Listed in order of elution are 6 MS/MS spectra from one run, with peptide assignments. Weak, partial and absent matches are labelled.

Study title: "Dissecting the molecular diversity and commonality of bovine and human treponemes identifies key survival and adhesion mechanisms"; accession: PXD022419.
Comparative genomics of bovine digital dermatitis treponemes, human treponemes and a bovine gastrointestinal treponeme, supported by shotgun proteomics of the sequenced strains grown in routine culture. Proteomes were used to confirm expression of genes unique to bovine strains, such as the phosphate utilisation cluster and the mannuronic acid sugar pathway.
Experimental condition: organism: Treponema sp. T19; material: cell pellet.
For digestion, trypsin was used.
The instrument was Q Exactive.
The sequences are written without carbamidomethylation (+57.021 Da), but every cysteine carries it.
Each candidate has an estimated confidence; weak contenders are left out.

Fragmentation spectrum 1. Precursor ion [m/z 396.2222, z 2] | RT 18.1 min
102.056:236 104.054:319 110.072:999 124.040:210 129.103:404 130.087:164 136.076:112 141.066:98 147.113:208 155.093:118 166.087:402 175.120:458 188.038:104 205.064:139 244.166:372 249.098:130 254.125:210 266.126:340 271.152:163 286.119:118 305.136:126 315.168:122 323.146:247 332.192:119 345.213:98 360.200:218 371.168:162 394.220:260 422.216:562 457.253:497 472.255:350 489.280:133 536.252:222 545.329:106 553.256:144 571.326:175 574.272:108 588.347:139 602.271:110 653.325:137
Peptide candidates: {"VM(+15.99)TVTPK": "90%"}
Cleavages seen: 4 of 6; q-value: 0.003; Precursor neutral mass: 790.430 Da; Order not fixed by the main ion series: V1-M2, T3-V4
Interpreted peaks: immonium M 104.054, y1-H2O 129.103, y1-NH3 130.087, y1 147.113, y2 244.166, y3 345.213, y5 545.329

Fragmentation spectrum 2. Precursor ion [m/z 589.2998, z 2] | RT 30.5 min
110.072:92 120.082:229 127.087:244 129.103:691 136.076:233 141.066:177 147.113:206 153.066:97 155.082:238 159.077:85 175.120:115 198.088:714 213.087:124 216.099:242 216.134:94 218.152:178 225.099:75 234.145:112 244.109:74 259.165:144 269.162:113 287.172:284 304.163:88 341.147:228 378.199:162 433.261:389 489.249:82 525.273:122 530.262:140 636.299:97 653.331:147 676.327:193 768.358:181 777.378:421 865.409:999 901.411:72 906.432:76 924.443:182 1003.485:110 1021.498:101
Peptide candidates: {"VGPFTNNTEAK": "99%"}
Cleavages seen: 6 of 10; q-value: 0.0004; Precursor neutral mass: 1176.585 Da; Order not fixed by the main ion series: V1-G2, N6-E9
Interpreted peaks: immonium F 120.082, a2 129.103, y1 147.113, y2 218.152, y6 676.327, y7 777.378, y8-H2O 906.432, y8 924.443, y9-H2O 1003.485, y9 1021.498

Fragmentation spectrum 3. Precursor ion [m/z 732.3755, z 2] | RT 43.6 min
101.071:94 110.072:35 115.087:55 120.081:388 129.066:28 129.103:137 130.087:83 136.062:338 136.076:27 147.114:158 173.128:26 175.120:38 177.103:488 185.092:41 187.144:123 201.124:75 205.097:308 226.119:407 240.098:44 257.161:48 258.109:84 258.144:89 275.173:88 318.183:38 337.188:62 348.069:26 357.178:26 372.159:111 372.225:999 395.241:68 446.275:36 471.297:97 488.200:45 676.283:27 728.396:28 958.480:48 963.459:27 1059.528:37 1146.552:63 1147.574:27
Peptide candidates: {"GFLSTTEQEVPQK": "99%"}
Cleavages seen: 9 of 12; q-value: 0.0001; Precursor neutral mass: 1462.736 Da; Order not fixed by the main ion series: G1-F2, T6-E7, Q8-E9
Interpreted peaks: immonium Q 101.071, immonium F 120.081, y1-H2O 129.103, y1-NH3 130.087, y1 147.114, internal-LS-CO 173.128, a2 177.103, internal-LS 201.124, b2 205.097, internal-PQ 226.119, internal-EQ-H2O 240.098, y2-H2O 257.161, internal-EQ 258.109, y2-NH3 258.144, y2 275.173, b3 318.183, internal-QEV 357.178, y3 372.225, y4 471.297, internal-TEQE 488.200, y6 728.396, y8 958.480, y9 1059.528

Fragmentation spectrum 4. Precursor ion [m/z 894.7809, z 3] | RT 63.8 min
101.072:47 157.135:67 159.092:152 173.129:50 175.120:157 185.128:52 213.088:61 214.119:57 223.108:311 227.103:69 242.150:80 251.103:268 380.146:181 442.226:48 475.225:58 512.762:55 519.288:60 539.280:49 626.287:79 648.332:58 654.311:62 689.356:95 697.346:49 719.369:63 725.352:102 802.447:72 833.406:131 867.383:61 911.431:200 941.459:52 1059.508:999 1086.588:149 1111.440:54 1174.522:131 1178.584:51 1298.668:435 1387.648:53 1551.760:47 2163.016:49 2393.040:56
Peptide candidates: {"VPGTQNQWLATVNVDPENAEATATR": "90%"}
Cleavages seen: 10 of 24; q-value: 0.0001; Precursor neutral mass: 2681.321 Da; Order not fixed by the main ion series: V1-Q7, L9-V12, N13-V14, P16-E17, A21-T24
Interpreted peaks: immonium Q 101.072, internal-LA-CO 157.135, immonium W 159.092, y1 175.120, internal-LA 185.128, internal-DP 213.088, internal-VN 214.119, internal-PE 227.103, y5 519.288, internal-PGTQNQ 626.287, y6 648.332, y7 719.369, b7 725.352, y8 833.406, b8 911.431, y10 1059.508, y11 1174.522, b11-H2O 1178.584, y13 1387.648

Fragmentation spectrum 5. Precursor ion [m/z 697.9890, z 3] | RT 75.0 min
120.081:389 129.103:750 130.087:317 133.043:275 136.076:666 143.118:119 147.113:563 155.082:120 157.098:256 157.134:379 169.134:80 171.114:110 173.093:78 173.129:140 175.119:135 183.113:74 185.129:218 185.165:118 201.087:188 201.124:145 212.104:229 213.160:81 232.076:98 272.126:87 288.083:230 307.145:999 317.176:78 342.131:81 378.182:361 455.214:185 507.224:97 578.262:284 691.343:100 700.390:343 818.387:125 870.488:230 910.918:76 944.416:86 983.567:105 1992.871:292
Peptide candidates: {"VGDDATWDRAENALAEACK": "99%"}
Cleavages seen: 9 of 18; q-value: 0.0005; Precursor neutral mass: 2090.945 Da; Order not fixed by the main ion series: D4-A13
Interpreted peaks: a2 129.103, y1-NH3 130.087, immonium C(cam) 133.043, y1 147.113, internal-AT-H2O 155.082, b2 157.098, internal-AL-CO 157.134, internal-AT 173.093, internal-AL 185.129, internal-AE 201.087, internal-AC 232.076, b3 272.126, internal-GDD 288.083, y2 307.145, y3 378.182, y4 507.224, y5 578.262, y6 691.343, y16++ 910.918, y18 1992.871

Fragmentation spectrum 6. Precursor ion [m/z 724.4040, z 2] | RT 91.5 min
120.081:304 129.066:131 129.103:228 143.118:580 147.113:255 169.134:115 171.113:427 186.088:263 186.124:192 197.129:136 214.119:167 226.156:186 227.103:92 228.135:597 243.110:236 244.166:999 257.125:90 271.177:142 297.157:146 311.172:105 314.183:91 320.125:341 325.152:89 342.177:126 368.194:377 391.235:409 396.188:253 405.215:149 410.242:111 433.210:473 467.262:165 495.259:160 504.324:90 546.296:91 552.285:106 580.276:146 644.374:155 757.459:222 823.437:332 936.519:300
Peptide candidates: {"GLGANVIGFDLFPK": "50%", "GLGANVIGFDIFPK": "50%"}
Mass alone cannot separate the I and L versions.
Precursor neutral mass: 1446.793 Da
Interpreted peaks for the first candidate: immonium F 120.081, internal-GA 129.066, y1-H2O 129.103, a2 143.118, y1 147.113, b2 171.113, internal-AN 186.088, internal-NV-CO 186.124, internal-NV 214.119, y2-H2O 226.156, b3 228.135, internal-GAN 243.110, y2 244.166, internal-GFD 320.125, internal-GANV 342.177, y3 391.235, b5-NH3 396.188, internal-IGFD 433.210, b6-NH3 495.259, y4 504.324, y7 823.437, y8 936.519